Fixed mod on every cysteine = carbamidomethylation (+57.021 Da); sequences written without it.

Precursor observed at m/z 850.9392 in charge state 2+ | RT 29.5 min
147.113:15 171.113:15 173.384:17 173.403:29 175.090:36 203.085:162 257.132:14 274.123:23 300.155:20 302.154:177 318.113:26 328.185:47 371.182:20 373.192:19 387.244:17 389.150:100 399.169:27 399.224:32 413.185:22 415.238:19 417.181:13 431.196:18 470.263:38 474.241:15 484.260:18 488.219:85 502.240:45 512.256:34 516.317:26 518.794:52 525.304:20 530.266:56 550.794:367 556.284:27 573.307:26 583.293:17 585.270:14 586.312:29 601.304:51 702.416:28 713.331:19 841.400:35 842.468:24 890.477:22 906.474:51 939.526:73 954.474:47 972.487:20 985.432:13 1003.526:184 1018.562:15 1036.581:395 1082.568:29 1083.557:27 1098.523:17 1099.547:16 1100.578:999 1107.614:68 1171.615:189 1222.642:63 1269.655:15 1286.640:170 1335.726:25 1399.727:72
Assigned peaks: y1 (147.113), y4 (516.317), y6 (702.416), y8 (906.474), y9 (1003.526), y10 (1100.578), y10^2 (550.794), y11 (1171.615), y11^2 (586.312), y12 (1286.640), y13 (1399.727), b2 (203.085), b3 (302.154), b4 (415.238), b5 (530.266), b6 (601.304), y9-64 (939.526), y10-64 (1036.581), y10-18 (1082.568), y10-17 (1083.557), y10-64^2 (518.794), y11-64 (1107.614), y12-64 (1222.642), y13-64 (1335.726), b5-18 (512.256), b6-18 (583.293), a2 (175.090), a4 (387.244), a6 (573.307), AV internal (171.113), LDA internal (300.155), VLD internal (328.185), PGM(ox)S internal (389.150), PPGM(ox) internal (399.169), AVLD internal (399.224), PGM(ox)SV internal (488.219), PPGM(ox)SV internal (585.270)
Sequence: MAVLDAPPGM(ox)SVQQIK, firm
Mods: oxidation on M10; Precursor mass error: +0.1 ppm; Share of listed intensity explained: 86%; Bonds covered: 10 of 15; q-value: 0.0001

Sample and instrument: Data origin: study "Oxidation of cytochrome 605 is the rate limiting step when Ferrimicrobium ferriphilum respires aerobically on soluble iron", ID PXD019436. Taxonomy: Ferrimicrobium acidiphilum DSM 19497. The sample: run type: fraction series; strain: DSM 19497; material: cells; fraction: basic reverse phase fraction 09. The protease used was trypsin. The spectra come from Orbitrap Fusion, and fragmentation was by HCD.